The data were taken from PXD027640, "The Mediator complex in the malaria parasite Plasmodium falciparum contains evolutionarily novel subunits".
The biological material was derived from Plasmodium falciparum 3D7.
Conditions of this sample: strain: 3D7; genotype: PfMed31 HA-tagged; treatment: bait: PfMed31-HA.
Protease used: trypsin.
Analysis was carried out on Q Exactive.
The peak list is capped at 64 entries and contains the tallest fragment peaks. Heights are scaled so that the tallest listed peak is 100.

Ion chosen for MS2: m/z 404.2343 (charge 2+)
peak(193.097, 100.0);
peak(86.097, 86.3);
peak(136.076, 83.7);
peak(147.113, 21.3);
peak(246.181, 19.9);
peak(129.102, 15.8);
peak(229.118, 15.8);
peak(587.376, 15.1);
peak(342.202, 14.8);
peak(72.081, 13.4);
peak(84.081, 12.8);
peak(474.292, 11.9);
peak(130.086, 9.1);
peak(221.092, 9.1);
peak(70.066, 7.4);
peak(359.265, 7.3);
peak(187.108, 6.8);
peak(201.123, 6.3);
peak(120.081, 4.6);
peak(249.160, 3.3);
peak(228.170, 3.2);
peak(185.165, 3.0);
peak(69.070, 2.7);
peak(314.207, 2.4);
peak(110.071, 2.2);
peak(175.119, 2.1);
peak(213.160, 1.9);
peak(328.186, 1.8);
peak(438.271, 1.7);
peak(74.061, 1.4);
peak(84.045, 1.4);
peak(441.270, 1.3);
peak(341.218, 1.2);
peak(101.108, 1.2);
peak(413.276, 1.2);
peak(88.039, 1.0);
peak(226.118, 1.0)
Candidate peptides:
1. GYIDIVK (confidence 99%)
Modified residues: none; Theoretical neutral mass: 806.4538 Da; Matched intensity: 92%; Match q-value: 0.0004; Source protein: Acyl-CoA-binding protein, putative (PF3D7_1119000, Q8IIH7); Position in protein: 306-312; Species: Plasmodium falciparum; Measured neutral mass: 806.454 Da; Order not fixed by the main ion series: G1-Y2
Ion assignments:
mz,ion
72.081,V immonium
84.081,K-NH3 immonium
86.097,L/I immonium
88.039,D immonium
101.108,K immonium
129.102,y1-H2O
130.086,y1-NH3
136.076,Y immonium
147.113,y1
185.165,internal-IV-CO
193.097,a2
201.123,internal-ID-CO
213.160,internal-IV
221.092,b2
228.170,y2-H2O
229.118,internal-ID
246.181,y2
328.186,internal-DIV
342.202,internal-IDI
359.265,y3
441.270,internal-IDIV
474.292,y4
587.376,y5